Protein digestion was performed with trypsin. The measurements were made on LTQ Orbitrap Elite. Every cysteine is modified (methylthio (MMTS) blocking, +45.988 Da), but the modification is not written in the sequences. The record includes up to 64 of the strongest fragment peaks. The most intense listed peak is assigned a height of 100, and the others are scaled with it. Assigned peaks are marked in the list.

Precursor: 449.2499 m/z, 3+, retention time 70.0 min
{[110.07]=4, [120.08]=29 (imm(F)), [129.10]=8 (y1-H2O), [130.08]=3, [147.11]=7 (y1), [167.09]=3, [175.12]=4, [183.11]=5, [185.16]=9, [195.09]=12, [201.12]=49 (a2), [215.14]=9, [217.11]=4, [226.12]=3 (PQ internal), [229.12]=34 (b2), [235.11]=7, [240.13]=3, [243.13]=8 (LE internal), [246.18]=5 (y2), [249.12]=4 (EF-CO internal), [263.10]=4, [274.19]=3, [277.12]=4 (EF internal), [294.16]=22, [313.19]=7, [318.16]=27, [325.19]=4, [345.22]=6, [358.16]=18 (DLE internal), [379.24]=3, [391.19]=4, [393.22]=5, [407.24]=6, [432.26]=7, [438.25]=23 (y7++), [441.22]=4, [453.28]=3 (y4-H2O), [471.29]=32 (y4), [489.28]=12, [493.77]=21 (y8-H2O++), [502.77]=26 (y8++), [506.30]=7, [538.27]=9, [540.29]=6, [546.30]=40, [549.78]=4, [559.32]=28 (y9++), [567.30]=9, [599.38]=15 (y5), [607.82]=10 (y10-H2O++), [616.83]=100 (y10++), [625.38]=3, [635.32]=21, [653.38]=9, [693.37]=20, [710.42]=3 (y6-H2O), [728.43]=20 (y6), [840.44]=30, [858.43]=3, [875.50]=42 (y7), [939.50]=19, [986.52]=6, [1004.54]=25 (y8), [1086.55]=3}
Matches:
* IDLEFEKPQVK (confidence 99%)
Chemical formula: C62H100N14O19 | Calculated monoisotopic mass: 1344.7289 Da | Matched intensity: 59% | Bond coverage: 9 of 10 | Protein: DUF4604 domain-containing protein (POCTA_138.1.T0240293, A0A8S1TIS4) | Measured neutral mass: 1344.728 Da